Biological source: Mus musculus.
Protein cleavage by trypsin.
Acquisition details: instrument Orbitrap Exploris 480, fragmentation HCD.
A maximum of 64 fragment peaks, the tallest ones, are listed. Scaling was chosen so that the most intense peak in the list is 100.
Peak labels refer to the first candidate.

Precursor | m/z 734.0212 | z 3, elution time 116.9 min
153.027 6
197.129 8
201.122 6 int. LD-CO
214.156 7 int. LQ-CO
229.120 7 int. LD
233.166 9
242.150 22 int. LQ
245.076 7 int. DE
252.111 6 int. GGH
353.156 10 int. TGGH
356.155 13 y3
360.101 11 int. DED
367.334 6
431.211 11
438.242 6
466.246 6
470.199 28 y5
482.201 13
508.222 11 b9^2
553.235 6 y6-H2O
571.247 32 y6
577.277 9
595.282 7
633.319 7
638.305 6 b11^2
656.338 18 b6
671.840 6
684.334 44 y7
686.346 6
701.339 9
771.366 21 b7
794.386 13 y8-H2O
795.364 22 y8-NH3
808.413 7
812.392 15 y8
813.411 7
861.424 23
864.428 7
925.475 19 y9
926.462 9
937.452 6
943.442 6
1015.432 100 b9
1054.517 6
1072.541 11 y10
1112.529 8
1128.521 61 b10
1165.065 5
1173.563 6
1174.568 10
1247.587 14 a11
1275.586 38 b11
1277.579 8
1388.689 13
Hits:
  ARGEELDEDLFLQLTGGHEA (firm)
Chemical formula: C94H146N26O35 | Precursor error: -1.2 ppm | Intensity explained: 70% | Protein match: Fermitin family homolog 3 (Fermt3, Q8K1B8) | Precursor neutral mass: 2199.042 Da | Residues the ladder does not order: A1-L6, E8-D9, H18-A20